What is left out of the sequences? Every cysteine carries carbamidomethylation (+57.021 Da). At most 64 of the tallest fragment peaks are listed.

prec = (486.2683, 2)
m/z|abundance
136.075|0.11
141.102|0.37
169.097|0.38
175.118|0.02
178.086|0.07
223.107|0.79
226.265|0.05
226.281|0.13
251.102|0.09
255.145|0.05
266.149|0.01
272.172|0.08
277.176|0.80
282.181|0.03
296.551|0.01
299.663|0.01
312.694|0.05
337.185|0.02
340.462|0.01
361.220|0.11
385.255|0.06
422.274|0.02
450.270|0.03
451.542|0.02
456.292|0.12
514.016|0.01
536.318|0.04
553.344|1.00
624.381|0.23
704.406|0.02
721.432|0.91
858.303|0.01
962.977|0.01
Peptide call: SYPAPALPR (very strong, 99%)
Theoretical neutral mass: 970.5236 Da; Error: -1.6 ppm; Matched intensity: 94%; Cleavages seen: 7 of 8; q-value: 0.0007; Organism: Chlamydomonas reinhardtii; Residues whose order the peaks leave open: S1-Y2
Labelled peaks: 175.118 is y1, 272.172 is y2, 385.255 is y3, 456.292 is y4, 553.344 is y5, 277.176 is y5 2+, 624.381 is y6, 312.694 is y6 2+, 721.432 is y7, 361.220 is y7 2+, 251.102 is b2, 255.145 is y2-NH3, 536.318 is y5-NH3, 704.406 is y7-NH3, 223.107 is a2, 141.102 is PA-CO internal, 169.097 is PA internal, 266.149 is PAP internal, 282.181 is PAL internal, 337.185 is PAPA internal, 450.270 is PAPAL internal, 136.075 is Y immonium

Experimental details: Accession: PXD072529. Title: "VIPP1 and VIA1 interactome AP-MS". The study covers Synechocystis sp. PCC 6803 and Chlamydomonas reinhardtii. Conditions of this sample: extract: co-immunoprecipitation eluate, in-gel trypsin digest. Enzymatic digestion was performed using trypsin. The spectra were recorded with HCD fragmentation.